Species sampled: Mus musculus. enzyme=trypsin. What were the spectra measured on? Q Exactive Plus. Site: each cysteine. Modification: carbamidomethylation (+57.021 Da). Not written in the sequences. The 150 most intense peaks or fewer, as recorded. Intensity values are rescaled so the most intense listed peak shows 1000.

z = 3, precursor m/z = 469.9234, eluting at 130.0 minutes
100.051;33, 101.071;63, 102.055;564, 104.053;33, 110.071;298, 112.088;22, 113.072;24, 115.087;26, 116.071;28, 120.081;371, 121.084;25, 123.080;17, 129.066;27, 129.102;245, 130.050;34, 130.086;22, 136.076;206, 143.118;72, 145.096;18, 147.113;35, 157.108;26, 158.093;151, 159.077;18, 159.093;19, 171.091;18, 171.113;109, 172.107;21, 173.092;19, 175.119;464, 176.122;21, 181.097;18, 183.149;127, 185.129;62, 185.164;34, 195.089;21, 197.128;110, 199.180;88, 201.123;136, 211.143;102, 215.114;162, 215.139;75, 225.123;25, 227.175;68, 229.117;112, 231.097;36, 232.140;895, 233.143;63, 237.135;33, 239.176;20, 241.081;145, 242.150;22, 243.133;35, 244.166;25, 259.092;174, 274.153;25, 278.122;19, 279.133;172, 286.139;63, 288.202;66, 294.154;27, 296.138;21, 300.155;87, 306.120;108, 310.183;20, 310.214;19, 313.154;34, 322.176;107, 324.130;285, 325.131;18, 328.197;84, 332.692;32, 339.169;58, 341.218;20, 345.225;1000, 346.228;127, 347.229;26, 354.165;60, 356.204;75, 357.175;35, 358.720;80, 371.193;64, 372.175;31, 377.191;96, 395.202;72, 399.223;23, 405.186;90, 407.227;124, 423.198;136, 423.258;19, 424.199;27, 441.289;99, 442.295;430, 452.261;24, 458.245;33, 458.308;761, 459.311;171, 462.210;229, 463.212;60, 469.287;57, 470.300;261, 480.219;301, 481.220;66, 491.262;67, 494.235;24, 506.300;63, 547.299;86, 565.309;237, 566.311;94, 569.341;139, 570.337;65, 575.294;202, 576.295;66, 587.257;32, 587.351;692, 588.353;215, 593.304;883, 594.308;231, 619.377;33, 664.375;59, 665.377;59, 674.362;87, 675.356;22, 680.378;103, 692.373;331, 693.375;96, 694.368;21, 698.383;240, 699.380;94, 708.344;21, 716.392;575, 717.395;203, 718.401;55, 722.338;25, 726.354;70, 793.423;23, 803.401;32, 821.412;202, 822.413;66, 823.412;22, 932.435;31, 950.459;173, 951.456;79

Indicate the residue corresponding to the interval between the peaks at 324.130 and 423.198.
The distance between the peaks is 99.068, which fits the residue mass of valine (V), 99.068.

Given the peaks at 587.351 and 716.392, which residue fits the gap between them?
Observed difference: 129.041. Matching residue: glutamine (Q) with deamidation. Residue mass: 129.043.

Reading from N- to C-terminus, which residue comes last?
Arginine, symbol R.

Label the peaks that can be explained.
y1 +R: 175.119
y2 +G: 232.140
y3 +L: 345.225
y4 +L: 458.308
y5 +E: 587.351
y6 +Q(deam): 716.392
b3 +EGH: 324.130
b4 +V: 423.198
b5 +G: 480.219
b6 +L: 593.304
b7 +V: 692.373
b8 +Q(deam): 821.412
b9 +E: 950.459
y1-H2O: 157.108
y1-NH3: 158.093
y2-NH3: 215.114
y3-NH3: 328.197
y5-H2O: 569.341
y6-H2O: 698.383
b3-H2O: 306.120
b4-H2O: 405.186
b5-H2O: 462.210
b6-H2O: 575.294
b7-H2O: 674.362
b8-H2O: 803.401
a1: 102.055
a2: 159.077
a3: 296.138
a4: 395.202
a6: 565.309
a7: 664.375
a8: 793.423
int. GL-CO: 143.118
int. GL: 171.113
int. GH: 195.089
int. LL-CO: 199.180
int. VQ(deam)-CO: 201.123
int. EL-CO: 215.139
int. EL-H2O: 225.123
int. LL: 227.175
int. VQ(deam): 229.117
int. Q(deam)E-CO: 231.097
int. HV: 237.135
int. Q(deam)E-H2O: 241.081
int. EL: 243.133
int. Q(deam)E: 259.092
int. GHV: 294.154
int. Q(deam)EL-H2O: 354.165
int. Q(deam)EL: 372.175
int. GLVQ(deam): 399.223
immonium H: 110.071
immonium R-NH3: 112.088
y1 iso1: 176.122
y2 iso1: 233.143
b3 iso1: 325.131
y3 iso1: 346.228
y3 iso2: 347.229
b4 iso1: 424.199
y4 iso1: 459.311
b5-H2O iso1: 463.212
b5 iso1: 481.220
a6 iso1: 566.311
b6-H2O iso1: 576.295
y5 iso1: 588.353
b6 iso1: 594.308
b7 iso1: 693.375
y6 iso1: 717.395
y6 iso2: 718.401
b8 iso1: 822.413
b8 iso2: 823.412
b9 iso1: 951.456

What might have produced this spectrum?
EGHVGLVQ(deam)ELLGR, confident, 99%

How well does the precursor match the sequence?
The calculated m/z equals 469.9245; accordingly, the error equals -2.4 ppm.

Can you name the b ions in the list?
b3, b4, b5, b6, b7, b8 and b9.